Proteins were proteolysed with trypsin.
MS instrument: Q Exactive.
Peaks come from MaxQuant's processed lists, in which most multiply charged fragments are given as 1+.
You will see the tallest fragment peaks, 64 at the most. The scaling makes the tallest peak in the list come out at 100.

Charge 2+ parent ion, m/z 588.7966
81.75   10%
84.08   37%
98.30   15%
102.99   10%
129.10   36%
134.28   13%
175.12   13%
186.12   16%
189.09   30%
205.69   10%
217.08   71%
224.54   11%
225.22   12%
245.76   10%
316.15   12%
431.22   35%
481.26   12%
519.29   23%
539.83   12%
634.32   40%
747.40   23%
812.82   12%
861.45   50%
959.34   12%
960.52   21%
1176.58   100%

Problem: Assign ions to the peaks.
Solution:
175.12	y1
519.29	y4
634.32	y5
747.40	y6
861.45	y7
431.22	y7++
960.52	y8
217.08	b2
316.15	b3
189.09	a2
1176.58	precursor
84.08	K-NH3 immonium

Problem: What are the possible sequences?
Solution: SEVNIDKSER
Estimated confidence: 0.99

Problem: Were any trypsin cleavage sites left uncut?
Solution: 1 missed: after K7.

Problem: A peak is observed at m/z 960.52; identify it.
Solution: The peak at m/z 960.52 is y8: the last 8 residues (VNIDKSER), charge 1+.

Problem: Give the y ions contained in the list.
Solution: y1, y4, y5, y6, y7 and y8.

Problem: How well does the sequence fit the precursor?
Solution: Theoretical m/z 588.7964; mass error +0.4 ppm.